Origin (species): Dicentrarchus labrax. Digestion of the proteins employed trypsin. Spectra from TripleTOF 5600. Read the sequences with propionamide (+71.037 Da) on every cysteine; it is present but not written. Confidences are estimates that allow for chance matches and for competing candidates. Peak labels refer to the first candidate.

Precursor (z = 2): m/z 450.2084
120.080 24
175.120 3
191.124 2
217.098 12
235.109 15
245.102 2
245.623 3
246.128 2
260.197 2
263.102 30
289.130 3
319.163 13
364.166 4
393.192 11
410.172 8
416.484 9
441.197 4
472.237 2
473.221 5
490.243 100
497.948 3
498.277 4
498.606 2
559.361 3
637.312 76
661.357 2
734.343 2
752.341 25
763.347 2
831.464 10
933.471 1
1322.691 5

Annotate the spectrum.
y(1)+ +R 175.120; y(3)+ +SM 393.192; y(4)+ +P 490.243; y(4)++ 245.623; y(5)+ +F 637.312; y(5)++ 319.163; y(6)+ +D 752.341; b(2)+ +FD 263.102; b(3)+ +F 410.172; y(2)-NH3+ 289.130; y(4)-H2O+ 472.237; y(4)-NH3+ 473.221; a(2)+ 235.109; parent-H2O++ 441.197; imm(F) 120.080

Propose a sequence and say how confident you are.
FDFPSMR
Chance of being right: 0.99
Could also be: n/a

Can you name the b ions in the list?
b2 and b3.

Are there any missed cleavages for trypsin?
No, none.

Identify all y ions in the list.
y1, y3, y4, y5 and y6.

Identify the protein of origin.
Lactoylglutathione lyase (LOC127352050, A0A8C4H2L1), residues 108 to 114.